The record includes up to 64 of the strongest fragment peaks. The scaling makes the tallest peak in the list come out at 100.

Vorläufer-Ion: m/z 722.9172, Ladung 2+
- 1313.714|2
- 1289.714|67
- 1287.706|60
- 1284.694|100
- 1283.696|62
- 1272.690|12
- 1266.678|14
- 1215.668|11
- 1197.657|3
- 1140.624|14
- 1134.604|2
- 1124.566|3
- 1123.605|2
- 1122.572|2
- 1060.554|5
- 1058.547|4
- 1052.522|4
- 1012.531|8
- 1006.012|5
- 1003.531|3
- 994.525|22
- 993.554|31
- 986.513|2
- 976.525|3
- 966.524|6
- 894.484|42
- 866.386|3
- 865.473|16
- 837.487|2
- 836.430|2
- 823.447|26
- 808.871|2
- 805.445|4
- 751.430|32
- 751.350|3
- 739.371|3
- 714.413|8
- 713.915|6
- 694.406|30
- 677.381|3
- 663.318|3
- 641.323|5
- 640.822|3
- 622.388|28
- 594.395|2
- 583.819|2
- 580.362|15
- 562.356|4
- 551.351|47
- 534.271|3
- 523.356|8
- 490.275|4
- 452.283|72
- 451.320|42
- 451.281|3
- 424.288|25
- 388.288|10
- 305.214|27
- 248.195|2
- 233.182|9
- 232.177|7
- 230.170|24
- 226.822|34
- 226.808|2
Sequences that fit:
#1 [+304.2071]-FVAENEK[+304.2071], probability 99%
Modifications: a TMTpro tag on the N-terminus and a TMTpro tag on K7; Elemental formula: C53[13C]14H107N11[15N]4O19; Precursor mass error: -1.4 ppm; Intensity explained: 49%; Cleavages seen: 6 of 6; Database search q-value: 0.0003; Source protein: Putative serine/threonine protein phosphatase (Bd2641, Q6MJX5); Location: 127-133; Taxon: Bdellovibrio bacteriovorus; Neutral mass: 1443.820 Da
Annotated peaks: 451.320: y1, 580.362: y2, 694.406: y3, 823.447: y4, 894.484: y5, 993.554: y6, 452.283: b1, 551.351: b2, 622.388: b3, 751.430: b4, 865.473: b5, 994.525: b6, 562.356: y2-H2O, 677.381: y3-NH3, 805.445: y4-H2O, 424.288: a1, 523.356: a2, 594.395: a3, 966.524: a6, 713.915: precursor-H2O²⁺, 305.214: whole tag, 714.413: precursor-H2O²⁺ M+1

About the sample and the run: Species: Bdellovibrio bacteriovorus HD100. The sample: strain: HD100 and K-12 MG1655; material: cell pellet; genotype: wild type; medium: Ca/HEPES buffer. Digestion: trypsin. Instrument used: Orbitrap Fusion Lumos.